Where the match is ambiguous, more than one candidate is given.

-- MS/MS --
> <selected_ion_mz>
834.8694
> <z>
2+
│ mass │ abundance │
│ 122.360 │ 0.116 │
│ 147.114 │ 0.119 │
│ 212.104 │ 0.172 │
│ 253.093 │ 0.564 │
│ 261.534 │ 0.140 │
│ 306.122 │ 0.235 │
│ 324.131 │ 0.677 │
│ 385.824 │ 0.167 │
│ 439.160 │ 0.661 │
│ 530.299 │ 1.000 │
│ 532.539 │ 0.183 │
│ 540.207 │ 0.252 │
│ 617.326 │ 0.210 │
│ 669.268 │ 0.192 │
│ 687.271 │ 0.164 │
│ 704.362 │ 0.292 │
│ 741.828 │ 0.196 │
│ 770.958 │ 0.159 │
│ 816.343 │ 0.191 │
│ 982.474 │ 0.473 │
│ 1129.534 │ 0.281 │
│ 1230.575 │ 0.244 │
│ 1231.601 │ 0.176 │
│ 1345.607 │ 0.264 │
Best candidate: DAHDTFFMSSPNATK
Confidence: very high
PTMs: none
Formula: C72H105N19O25S
Calculated monoisotopic mass: 1667.7250 Da
Mass error: -0.4 ppm
Share of listed intensity explained: 87%
Bonds covered: 9 of 14
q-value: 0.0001
Organism: Trichoplusia ni
Measured neutral mass: 1667.724 Da
Order not shown by the fragments: D1-A2, F7-M8, P11-T14
Matched peaks: y(1) = 147.11, y(5) = 530.30, y(6) = 617.33, y(7) = 704.36, y(9) = 982.47, y(10) = 1129.53, y(11) = 1230.58, y(12) = 1345.61, y(13)++ = 741.83, b(3) = 324.13, b(4) = 439.16, b(5) = 540.21, b(6) = 687.27, b(3)-H2O = 306.12, b(6)-H2O = 669.27, b(7)-H2O = 816.34, PN internal = 212.10, HD internal = 253.09

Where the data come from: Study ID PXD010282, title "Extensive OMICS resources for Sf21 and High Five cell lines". Species in the dataset: Spodoptera frugiperda and Trichoplusia ni. Sample conditions: strain: High Five; material: cells; extract: tryptic peptides, high pH reversed-phase prefractionated; method: MaxQuant Andromeda peak list, HCD FTMS. The proteins underwent trypsin digestion. Multiply charged fragments may be listed at their singly charged m/z, since the data were charge-deconvoluted.